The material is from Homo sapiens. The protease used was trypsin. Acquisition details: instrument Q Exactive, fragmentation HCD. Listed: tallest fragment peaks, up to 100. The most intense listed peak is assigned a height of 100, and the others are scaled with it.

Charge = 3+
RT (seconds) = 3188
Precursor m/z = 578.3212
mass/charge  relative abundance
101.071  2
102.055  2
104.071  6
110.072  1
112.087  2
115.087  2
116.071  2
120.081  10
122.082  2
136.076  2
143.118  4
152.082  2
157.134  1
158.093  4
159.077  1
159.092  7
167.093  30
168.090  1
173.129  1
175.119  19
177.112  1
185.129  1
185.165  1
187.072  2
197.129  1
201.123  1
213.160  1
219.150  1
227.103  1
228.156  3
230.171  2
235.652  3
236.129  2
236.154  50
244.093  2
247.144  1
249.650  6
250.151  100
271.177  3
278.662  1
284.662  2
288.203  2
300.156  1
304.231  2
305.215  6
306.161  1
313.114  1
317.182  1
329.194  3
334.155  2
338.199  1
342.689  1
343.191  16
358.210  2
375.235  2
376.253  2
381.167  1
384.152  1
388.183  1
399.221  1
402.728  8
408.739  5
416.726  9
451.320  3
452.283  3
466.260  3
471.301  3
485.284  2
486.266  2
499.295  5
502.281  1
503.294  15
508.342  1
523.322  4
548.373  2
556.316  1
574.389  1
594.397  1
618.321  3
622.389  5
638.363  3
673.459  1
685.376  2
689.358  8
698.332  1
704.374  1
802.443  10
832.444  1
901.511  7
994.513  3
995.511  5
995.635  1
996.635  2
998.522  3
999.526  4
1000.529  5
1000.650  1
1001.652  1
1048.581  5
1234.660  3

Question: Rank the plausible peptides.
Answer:
- (+304.21)-H(+57.02)WFVLADQSLR (confidence 0.90)

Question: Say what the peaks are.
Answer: {"immonium Q": 101.071, "immonium H": 110.072, "immonium R-NH3": 112.087, "immonium F": 120.081, "internal LA-CO": 157.134, "y(1)-NH3": 158.093, "internal AD-CO": 159.077, "immonium W": 159.092, "internal SL-CO": 173.129, "y(1)": 175.119, "internal LA": 185.129, "internal VL-CO": 185.165, "internal AD": 187.072, "internal SL": 201.123, "internal VL": 213.160, "internal FV-CO": 219.150, "internal DQ": 244.093, "internal FV": 247.144, "b(1)^2": 250.151, "y(2)-NH3": 271.177, "y(2)": 288.203, "internal LAD": 300.156, "whole tag": 305.215, "internal WF-CO": 306.161, "internal WF": 334.155, "b(2)^2": 343.191, "y(3)-NH3": 358.210, "y(3)": 375.235, "b(3)^2": 416.726, "b(4)^2": 466.260, "a(1)": 471.301, "y(4)-H2O": 485.284, "y(4)-NH3": 486.266, "b(1)": 499.295, "y(4)": 503.294, "y(5)": 618.321, "b(2)": 685.376, "y(6)": 689.358, "y(7)": 802.443, "b(3)": 832.444, "y(8)": 901.511, "y(9)": 1048.581, "y(10)": 1234.660}